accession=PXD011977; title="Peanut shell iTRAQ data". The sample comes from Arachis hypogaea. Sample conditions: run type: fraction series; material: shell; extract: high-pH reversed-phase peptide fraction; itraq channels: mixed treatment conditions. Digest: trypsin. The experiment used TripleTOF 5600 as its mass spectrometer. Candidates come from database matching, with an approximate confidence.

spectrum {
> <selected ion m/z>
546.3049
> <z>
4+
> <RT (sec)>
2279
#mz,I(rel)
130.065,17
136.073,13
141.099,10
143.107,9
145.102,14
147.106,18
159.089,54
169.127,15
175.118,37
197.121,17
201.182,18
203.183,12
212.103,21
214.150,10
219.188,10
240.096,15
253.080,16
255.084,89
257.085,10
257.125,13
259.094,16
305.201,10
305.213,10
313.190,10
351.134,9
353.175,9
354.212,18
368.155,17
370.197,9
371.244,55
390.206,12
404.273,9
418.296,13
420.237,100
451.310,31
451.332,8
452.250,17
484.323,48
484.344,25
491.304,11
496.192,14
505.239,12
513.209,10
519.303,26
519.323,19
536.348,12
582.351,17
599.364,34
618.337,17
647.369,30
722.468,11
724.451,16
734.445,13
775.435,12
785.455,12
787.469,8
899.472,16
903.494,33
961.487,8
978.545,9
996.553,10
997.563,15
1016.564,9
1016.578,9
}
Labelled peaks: 159.089: immonium W, 175.118: y1, 305.213: tag ion, 354.212: y3-NH3, 371.244: y3, 420.237: b1, 484.323: y4, 491.304: a2, 513.209: int. PNWD, 519.303: b2, 647.369: b3, 775.435: b4, 899.472: y7, 903.494: b5, 1016.564: b6
ID: [+304.2054]-DVQQQLAVPNWDLPVR
Conf.: 99%
Modified residues: an iTRAQ 8-plex tag on the N-terminus; Chemical formula: C91[13C]7H156N27[15N]O28; Calculated mass: 2181.1849 Da; Protein: Acetolactate synthase (Ahy_A08g041222, A0A445C208); Location: 252-267; Species: Arachis hypogaea; Order not shown by the fragments: A7-P9, N10-D12, P14-V15